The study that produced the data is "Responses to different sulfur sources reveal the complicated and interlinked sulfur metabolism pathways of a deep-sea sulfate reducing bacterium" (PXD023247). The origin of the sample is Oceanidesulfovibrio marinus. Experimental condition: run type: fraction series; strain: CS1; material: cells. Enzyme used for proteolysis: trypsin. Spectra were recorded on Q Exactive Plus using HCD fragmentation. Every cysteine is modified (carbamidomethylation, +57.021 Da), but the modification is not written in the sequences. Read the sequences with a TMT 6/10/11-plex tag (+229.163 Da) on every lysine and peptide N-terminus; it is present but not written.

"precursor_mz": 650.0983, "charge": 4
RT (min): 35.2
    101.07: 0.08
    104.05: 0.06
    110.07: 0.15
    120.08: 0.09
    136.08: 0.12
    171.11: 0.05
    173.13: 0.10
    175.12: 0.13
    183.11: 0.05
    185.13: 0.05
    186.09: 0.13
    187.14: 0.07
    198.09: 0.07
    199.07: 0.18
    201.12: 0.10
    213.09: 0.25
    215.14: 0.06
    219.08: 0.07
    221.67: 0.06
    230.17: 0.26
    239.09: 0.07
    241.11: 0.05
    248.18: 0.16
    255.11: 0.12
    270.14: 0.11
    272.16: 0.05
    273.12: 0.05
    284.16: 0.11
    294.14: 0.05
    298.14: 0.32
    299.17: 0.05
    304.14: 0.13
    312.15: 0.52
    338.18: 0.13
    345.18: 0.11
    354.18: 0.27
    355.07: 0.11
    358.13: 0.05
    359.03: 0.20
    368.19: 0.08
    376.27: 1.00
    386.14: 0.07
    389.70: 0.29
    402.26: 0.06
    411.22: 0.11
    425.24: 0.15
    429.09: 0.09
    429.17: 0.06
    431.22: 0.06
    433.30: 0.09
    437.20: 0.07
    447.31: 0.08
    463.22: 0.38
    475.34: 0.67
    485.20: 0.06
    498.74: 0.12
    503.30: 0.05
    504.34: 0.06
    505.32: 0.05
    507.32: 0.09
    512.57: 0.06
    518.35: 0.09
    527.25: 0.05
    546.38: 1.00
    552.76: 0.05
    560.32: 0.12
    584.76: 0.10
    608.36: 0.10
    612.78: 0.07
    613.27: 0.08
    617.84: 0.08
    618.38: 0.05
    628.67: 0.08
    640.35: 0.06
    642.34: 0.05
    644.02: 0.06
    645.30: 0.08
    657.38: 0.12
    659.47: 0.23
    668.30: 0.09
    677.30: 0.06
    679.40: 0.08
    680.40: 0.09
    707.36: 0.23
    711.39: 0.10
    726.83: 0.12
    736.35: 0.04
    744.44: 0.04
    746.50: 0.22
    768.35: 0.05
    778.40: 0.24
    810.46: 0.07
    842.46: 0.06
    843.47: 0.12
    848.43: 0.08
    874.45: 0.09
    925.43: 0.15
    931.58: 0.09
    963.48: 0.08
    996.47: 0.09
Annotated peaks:
Imm-Q: 101.07
Imm-M: 104.05
whole tag: 230.17
int GQS-H2O: 255.11
int TLG: 272.16
int GQS: 273.12
int LGQ: 299.17
int GDGQ: 358.13
y1: 376.27
b2: 402.26
y2: 475.34
b3: 503.30
y3: 546.38
b4: 560.32
y4: 659.47
b5: 707.36
y5: 746.50
b6: 778.40
b7: 925.43
y7: 931.58
b8: 996.47
Potential peptides: {"TATGM[Oxidation]AM[Oxidation]AGDGQVTLGQSIAVK": "99%"}
Molecular formula: C103[13C]8H191N27[15N]2O37S2; Monoisotopic mass: 2596.3606 Da; Mass error: +1.3 ppm; Explained intensity: 37%; Backbone bonds with an ion: 13 of 21; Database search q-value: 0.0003; Species: Oceanidesulfovibrio marinus; Measured neutral mass: 2596.364 Da; Order not shown by the fragments: T1-A2, G9-L15, G16-Q17